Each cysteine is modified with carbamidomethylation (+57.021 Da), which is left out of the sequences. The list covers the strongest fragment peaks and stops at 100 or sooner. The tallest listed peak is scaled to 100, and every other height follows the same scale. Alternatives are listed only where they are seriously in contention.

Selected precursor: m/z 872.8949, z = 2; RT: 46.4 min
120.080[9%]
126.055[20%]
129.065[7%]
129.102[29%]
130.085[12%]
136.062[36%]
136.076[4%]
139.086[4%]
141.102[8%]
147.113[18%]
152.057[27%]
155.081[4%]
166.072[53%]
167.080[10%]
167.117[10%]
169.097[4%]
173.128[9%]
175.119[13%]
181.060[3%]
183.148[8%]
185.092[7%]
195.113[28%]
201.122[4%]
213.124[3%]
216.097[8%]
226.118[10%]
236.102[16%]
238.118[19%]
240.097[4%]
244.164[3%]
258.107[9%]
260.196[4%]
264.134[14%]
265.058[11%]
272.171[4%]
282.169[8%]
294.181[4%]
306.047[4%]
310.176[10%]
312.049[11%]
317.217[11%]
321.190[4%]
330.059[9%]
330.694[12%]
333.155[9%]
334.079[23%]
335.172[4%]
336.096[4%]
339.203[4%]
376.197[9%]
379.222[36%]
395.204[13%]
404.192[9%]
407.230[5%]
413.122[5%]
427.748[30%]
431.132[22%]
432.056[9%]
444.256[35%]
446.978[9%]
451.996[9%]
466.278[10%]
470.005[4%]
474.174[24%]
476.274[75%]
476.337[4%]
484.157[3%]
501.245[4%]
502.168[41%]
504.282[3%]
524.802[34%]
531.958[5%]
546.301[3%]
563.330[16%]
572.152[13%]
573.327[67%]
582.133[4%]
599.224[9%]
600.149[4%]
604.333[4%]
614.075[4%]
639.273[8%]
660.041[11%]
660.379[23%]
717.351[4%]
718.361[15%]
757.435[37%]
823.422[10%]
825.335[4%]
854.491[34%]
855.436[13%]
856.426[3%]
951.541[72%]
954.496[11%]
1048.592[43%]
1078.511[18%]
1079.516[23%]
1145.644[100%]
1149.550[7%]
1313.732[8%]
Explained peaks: y1 +R = 175.119 | y2 +P = 272.171 | y4 +PP = 466.278 | y5 +P = 563.330 | y6 +P = 660.379 | y7 +P = 757.435 | y8 +P = 854.491 | y8(2+) = 427.748 | y9 +P = 951.541 | y9(2+) = 476.274 | y10 +P = 1048.592 | y10(2+) = 524.802 | y11 +P = 1145.644 | y11(2+) = 573.327 | y13 +PA = 1313.732 | b2 +S(ph)P = 265.058 | b3 +S(ph) = 432.056 | b5 +PA = 600.149 | y5-NH3 = 546.301 | b2-H3PO4 = 167.080 | b3-H3PO4 = 334.079 | b4-H3PO4 = 431.132 | b5-H3PO4 = 502.168 | b5-H2O = 582.133 | b6-H3PO4 = 599.224 | a5 = 572.152 | internal PA-CO = 141.102 | internal PP-CO = 167.117 | internal PA = 169.097 | internal PP = 195.113 | internal S(ph)PA = 336.096
Best match: S(ph)PS(ph)PAPPPPPPPPPPR (99%)
Calculated monoisotopic mass: 1743.7787 Da
Matched intensity: 51%
Bond coverage: 12 of 15
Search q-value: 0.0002
Protein match: Serine/arginine repetitive matrix protein 1 (Srrm1, Q52KI8)

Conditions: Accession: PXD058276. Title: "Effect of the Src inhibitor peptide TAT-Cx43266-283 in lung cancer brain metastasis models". The biological source of the sample is Mus musculus. Sample details: extract: phosphopeptides (titanium dioxide enrichment). Proteolysis: trypsin. Instrument for these spectra: Q Exactive.